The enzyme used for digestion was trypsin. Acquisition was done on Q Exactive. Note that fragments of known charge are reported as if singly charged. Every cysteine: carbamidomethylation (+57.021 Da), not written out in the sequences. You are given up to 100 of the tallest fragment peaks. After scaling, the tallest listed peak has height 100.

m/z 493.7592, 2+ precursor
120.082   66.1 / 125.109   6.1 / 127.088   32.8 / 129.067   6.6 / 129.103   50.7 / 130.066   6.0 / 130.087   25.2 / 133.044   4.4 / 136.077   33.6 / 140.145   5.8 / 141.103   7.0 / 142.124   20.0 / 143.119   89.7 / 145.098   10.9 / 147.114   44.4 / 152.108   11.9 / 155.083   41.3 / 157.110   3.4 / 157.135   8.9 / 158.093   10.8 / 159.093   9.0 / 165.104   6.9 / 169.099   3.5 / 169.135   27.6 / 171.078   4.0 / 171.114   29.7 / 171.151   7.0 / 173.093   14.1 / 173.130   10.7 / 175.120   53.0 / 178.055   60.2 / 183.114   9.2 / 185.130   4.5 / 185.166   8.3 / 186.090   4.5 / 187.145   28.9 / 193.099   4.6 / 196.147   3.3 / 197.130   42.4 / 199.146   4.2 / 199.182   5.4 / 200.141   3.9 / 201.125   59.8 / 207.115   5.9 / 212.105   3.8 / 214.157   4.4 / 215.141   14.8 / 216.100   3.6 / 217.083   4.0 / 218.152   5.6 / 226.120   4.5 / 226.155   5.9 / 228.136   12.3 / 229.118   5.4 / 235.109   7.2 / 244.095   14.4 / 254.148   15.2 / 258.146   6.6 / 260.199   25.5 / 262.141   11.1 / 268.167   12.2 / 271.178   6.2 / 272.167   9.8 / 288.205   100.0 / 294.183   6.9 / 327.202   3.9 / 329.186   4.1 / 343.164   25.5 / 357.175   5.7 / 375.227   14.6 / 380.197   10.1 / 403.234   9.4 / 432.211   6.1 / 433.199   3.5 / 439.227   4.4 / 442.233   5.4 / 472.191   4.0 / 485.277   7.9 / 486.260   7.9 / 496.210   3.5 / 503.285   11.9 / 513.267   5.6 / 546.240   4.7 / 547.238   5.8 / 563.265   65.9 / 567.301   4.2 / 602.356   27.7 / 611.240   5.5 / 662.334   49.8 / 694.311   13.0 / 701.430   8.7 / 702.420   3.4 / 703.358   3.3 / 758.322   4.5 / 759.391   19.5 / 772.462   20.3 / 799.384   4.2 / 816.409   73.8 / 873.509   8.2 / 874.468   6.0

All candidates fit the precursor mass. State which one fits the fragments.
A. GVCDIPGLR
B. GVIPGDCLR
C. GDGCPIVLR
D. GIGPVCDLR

GIGPVCDLR, labeled D. b and y ions matched: 2 for A, 3 for B, 2 for C and 10 for D.

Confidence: almost certain, 99%
Ions assigned: 175.12 = y1, 288.21 = y2, 403.23 = y3, 563.27 = y4, 662.33 = y5, 759.39 = y6, 380.20 = y6²⁺, 816.41 = y7, 171.11 = b2, 228.14 = b3, 157.11 = y1-H2O, 158.09 = y1-NH3, 271.18 = y2-NH3, 546.24 = y4-NH3, 799.38 = y7-NH3, 143.12 = a2, 200.14 = a3, 268.17 = int. IGP, 472.19 = int. PVCD, 133.04 = immonium C(cam)